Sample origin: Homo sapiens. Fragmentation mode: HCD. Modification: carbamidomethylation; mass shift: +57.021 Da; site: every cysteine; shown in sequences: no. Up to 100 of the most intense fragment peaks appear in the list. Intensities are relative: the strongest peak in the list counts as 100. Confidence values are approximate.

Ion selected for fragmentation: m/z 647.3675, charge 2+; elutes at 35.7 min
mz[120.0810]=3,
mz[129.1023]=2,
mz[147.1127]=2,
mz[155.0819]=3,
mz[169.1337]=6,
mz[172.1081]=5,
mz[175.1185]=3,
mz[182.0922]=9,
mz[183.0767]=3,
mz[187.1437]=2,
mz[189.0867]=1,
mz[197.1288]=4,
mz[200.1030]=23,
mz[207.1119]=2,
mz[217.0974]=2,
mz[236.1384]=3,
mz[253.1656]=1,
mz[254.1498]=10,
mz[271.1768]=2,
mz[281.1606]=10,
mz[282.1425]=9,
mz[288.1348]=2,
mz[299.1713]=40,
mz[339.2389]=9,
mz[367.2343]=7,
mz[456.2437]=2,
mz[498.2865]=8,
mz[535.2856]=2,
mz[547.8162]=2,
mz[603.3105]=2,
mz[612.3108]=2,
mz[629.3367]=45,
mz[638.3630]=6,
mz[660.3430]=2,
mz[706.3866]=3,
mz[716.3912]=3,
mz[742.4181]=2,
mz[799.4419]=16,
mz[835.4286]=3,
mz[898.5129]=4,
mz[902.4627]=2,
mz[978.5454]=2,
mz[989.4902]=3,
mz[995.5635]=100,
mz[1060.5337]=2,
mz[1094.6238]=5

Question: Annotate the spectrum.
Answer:
175.1185 → y1 +R
629.3367 → y6
742.4181 → y7 +I
799.4419 → y8 +G
898.5129 → y9 +V
995.5635 → y10 +P
498.2865 → y10++
1094.6238 → y11 +V
547.8162 → y11++
200.1030 → b2 +QA
299.1713 → b3 +V
612.3108 → y6-NH3
978.5454 → y10-NH3
182.0922 → b2-H2O
183.0767 → b2-NH3
281.1606 → b3-H2O
282.1425 → b3-NH3
535.2856 → b6-NH3
172.1081 → a2
271.1768 → a3
638.3630 → prec-H2O++
169.1337 → int VP-CO
197.1288 → int VP
254.1498 → int PVG
367.2343 → int AVPV

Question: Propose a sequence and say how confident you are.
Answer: QAVPVGIPAASQR
ID confidence: 0.99

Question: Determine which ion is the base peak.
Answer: The signal at m/z 995.5635 corresponds to y10, namely the last 10 residues (PVGIPAASQR), charge 1+.